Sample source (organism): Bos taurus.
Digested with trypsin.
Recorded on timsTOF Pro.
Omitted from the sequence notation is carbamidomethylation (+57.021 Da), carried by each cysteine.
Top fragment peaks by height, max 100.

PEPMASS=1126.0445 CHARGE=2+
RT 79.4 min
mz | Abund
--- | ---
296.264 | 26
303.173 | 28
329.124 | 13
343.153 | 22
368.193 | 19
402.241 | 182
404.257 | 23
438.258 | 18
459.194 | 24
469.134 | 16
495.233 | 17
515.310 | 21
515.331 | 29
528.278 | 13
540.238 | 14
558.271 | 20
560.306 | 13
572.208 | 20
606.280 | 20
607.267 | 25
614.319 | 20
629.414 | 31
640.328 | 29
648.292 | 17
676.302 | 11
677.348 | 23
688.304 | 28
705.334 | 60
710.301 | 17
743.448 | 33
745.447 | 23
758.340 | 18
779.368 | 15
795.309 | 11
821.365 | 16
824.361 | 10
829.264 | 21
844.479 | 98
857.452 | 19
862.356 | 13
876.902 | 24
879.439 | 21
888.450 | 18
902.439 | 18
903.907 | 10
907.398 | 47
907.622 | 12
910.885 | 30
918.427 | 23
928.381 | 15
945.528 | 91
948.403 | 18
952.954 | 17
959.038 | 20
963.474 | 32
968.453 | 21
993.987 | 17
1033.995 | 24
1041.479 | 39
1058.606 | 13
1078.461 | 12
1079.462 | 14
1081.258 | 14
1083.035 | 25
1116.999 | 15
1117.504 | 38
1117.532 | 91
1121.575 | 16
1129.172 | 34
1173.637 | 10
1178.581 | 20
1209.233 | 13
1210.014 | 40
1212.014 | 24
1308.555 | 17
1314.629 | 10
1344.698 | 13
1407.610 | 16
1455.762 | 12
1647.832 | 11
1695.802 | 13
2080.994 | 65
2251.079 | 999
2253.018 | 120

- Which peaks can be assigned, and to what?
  [(303.173, "y2 +QR"), (402.241, "y3 +V"), (515.331, "y4 +I"), (743.448, "y6 +DL"), (844.479, "y7 +T"), (945.528, "y8 +T"), (1058.606, "y9 +L"), (1173.637, "y10 +D"), (1344.698, "y12 +GN"), (2080.994, "y18"), (606.280, "b5"), (705.334, "b6 +V"), (907.398, "b8 +DS"), (1078.461, "b10 +GN"), (1407.610, "b13 +DLT"), (688.304, "b6-NH3"), (1117.532, "prec-NH3 2+"), (2251.079, "prec"), (1079.462, "b10 13C")]

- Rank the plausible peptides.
  GIFCQVDSGNDLTTDLIVQR
How sure: 0.99

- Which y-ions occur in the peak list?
  y2, y3, y4, y6, y7, y8, y9, y10, y12 and y18.

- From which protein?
  Ethanolamine-phosphate cytidylyltransferase (PCYT2, Q5EA75), residues 329 to 348.

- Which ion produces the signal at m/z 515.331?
  m/z 515.331 represents y4, namely the last 4 residues (IVQR), charge 1+.